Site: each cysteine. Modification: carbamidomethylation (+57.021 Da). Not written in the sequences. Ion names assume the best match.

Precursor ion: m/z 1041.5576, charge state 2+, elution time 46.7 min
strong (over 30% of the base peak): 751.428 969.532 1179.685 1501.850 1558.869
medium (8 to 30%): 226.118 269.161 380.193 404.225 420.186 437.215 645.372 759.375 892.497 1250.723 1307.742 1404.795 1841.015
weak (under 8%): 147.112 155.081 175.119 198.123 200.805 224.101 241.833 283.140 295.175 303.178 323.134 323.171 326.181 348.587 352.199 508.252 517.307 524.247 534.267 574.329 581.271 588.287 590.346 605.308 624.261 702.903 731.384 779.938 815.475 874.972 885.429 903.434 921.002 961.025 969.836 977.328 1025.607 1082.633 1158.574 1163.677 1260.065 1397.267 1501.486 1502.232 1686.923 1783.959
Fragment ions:
175.12,y1
303.18,y3
404.23,y4
517.31,y5
574.33,y6
645.37,y7
815.48,y9
1025.61,y11
1082.63,y12
1179.69,y13
590.35,y13 2+
1250.72,y14
1307.74,y15
1404.80,y16
702.90,y16 2+
1501.85,y17
751.43,y17 2+
1558.87,y18
779.94,y18 2+
1686.92,y19
892.50,y20 2+
1841.02,y21
921.00,y21 2+
969.53,y22 2+
524.25,b6
581.27,b7
903.43,b11
961.03,y22-NH3 2+
224.10,b3-H2O
885.43,b11-H2O
155.08,int PG
198.12,int PQ-CO
226.12,int PQ
283.14,int GPQ
323.17,int PPGA
380.19,int PGPQ
437.22,int PGPQG
534.27,int PGPQGP
What it could be:
  GSPGPQGPPGAPGPLGIAGITGAR: 99%
Mods: none | Chemical formula: C91H148N28O28 | Precursor error: -0.5 ppm | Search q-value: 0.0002 | Protein match: Collagen type III alpha 1 chain (COL3A1, A0A8C0MYN9) | Location: 933-956 | Organism: Canis lupus

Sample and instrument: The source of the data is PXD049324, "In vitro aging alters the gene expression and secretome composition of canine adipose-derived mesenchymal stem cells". Sample from Canis lupus familiaris. The proteins underwent trypsin digestion. What were the spectra measured on? Q Exactive Plus.